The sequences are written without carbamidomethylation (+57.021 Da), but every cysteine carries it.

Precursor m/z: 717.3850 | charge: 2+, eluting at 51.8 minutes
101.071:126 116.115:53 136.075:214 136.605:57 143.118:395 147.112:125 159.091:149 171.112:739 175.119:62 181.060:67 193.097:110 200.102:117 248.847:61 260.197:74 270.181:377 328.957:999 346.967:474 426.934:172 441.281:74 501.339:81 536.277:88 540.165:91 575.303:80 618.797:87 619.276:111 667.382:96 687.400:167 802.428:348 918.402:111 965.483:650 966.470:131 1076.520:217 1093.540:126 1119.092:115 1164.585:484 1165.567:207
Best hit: AVVAQYDADQLIK, probability 0.99
Monoisotopic mass: 1432.7562 Da; Precursor mass error: -0.5 ppm; Explained intensity: 56%; Bond coverage: 9 of 12; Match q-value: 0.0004
Ion assignments: Q immonium at 101.07, Y immonium at 136.08, a(2) at 143.12, y(1) at 147.11, b(2) at 171.11, int(AQ) at 200.10, y(2) at 260.20, b(3) at 270.18, y(4) at 501.34, y(6) at 687.40, y(7) at 802.43, y(8) at 965.48, y(9)-NH3 at 1076.52, y(9) at 1093.54, y(10) at 1164.59

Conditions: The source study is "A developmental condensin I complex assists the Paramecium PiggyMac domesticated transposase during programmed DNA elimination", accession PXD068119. Sample: Paramecium tetraurelia. The proteins had been digested by trypsin. The instrument was timsTOF Pro 2.